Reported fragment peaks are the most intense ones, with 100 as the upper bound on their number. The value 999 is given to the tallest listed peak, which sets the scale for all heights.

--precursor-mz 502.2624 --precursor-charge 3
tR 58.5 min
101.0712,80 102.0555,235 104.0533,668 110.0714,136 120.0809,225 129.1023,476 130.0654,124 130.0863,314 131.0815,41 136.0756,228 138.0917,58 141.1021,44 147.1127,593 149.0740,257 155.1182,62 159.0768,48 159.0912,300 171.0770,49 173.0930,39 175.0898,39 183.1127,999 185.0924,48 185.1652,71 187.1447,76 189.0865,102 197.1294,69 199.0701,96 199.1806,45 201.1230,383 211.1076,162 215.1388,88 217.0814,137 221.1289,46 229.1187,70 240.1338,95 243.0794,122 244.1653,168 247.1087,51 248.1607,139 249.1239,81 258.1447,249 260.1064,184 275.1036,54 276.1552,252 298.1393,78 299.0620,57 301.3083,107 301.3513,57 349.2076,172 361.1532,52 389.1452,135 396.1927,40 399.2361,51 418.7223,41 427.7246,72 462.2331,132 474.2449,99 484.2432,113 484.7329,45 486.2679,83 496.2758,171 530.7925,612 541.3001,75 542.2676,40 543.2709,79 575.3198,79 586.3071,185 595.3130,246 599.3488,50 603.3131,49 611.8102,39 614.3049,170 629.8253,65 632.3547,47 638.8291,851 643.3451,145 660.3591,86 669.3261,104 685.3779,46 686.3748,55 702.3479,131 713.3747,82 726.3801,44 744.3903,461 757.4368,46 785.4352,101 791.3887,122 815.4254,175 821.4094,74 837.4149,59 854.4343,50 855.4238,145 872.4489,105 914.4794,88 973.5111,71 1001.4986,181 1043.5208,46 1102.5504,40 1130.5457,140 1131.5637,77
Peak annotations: y1 +K at 147.1127, y2 +E at 276.1552, y3 +W at 462.2331, y4 +L at 575.3198, y6 +SE at 791.3887, y6++ at 396.1927, y7++ +R at 474.2449, y8++ +L at 530.7925, y9++ +E at 595.3130, y10++ +S at 638.8291, b2 +EV at 229.1187, b9 at 1043.5208, y1-H2O at 129.1023, y1-NH3 at 130.0863, y2-H2O at 258.1447, y9-H2O++ at 586.3071, y10-H2O++ at 629.8253, b2-H2O at 211.1076, b3-H2O at 298.1393, a1 at 102.0555, a2 at 201.1230, int ELR at 399.2361, int SELR at 486.2679, W immonium at 159.0912
Assignment: EVSELRSELWEK (probable, 90%)
Modifications: none
Share of listed intensity explained: 39%
Bonds covered: 9 of 11
Protein match: Neuron navigator 1 (Nav1, Q8CH77)
Species: Mus musculus
Neutral mass: 1503.765 Da
Residues whose order the peaks leave open: E1-V2, S7-E8

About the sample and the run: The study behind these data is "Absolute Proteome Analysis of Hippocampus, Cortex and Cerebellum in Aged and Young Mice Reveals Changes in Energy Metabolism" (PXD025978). Sample organism: Mus musculus. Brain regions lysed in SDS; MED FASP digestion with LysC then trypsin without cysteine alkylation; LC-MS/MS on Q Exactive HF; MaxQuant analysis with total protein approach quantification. Sample details: strain: C57BL/10J; extract: SDS lysate, MED FASP LysC and trypsin digest. Enzyme used for proteolysis: trypsin. MS instrument: Q Exactive HF | fragmentation: HCD.